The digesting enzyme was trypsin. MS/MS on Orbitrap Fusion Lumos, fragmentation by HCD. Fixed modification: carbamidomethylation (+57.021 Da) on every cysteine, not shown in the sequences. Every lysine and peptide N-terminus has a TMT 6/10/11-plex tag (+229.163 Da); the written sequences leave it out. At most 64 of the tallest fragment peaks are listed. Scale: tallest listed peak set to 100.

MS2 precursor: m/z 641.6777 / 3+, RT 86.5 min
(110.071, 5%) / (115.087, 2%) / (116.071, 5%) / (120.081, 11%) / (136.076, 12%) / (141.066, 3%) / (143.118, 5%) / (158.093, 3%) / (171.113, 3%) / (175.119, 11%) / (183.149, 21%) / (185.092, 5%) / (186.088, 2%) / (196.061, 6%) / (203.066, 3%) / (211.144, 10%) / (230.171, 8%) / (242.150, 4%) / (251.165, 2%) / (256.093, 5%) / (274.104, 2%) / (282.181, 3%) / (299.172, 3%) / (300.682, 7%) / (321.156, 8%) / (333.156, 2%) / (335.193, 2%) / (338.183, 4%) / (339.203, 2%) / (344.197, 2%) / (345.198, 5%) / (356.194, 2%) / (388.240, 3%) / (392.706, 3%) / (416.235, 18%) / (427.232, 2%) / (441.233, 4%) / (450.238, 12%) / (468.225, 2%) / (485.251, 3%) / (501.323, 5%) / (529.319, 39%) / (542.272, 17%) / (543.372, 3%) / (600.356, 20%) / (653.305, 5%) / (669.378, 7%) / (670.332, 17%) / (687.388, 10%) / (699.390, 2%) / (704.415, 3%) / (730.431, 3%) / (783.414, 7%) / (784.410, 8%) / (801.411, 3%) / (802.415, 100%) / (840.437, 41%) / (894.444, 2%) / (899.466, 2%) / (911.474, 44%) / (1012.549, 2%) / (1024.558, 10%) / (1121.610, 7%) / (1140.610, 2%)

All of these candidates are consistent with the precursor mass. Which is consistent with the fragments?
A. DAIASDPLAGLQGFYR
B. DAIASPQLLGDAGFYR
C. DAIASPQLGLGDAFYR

DAIASDPLAGLQGFYR, candidate A. Matched b and y fragment ions: 19 for A, 10 for B and 9 for C.

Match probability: 0.99
Annotated peaks:
* 120.081 = imm(F)
* 136.076 = imm(Y)
* 143.118 = int GL-CO
* 158.093 = y1-NH3+
* 171.113 = int GL
* 175.119 = y1+
* 183.149 = int PL-CO
* 186.088 = int QG
* 203.066 = int SD
* 211.144 = int PL
* 230.171 = cleaved tag
* 242.150 = int LQ
* 256.093 = int ASD-H2O
* 274.104 = int ASD
* 282.181 = int PLA
* 299.172 = int GLQ
* 321.156 = y2-NH3+
* 333.156 = int QGF
* 338.183 = y2+
* 339.203 = int PLAG
* 345.198 = b1+
* 356.194 = int GLQG
* 388.240 = a2+
* 416.235 = b2+
* 468.225 = y3-NH3+
* 485.251 = y3+
* 501.323 = a3+
* 529.319 = b3+
* 542.272 = y4+
* 600.356 = b4+
* 653.305 = y5-NH3+
* 669.378 = b5-H2O+
* 670.332 = y5+
* 687.388 = b5+
* 783.414 = y6+
* 784.410 = b6-H2O+
* 802.415 = b6+
* 840.437 = y7+
* 894.444 = y8-NH3+
* 899.466 = b7+
* 911.474 = y8+
* 1012.549 = b8+
* 1024.558 = y9+
* 1121.610 = y10+
* 1140.610 = b10+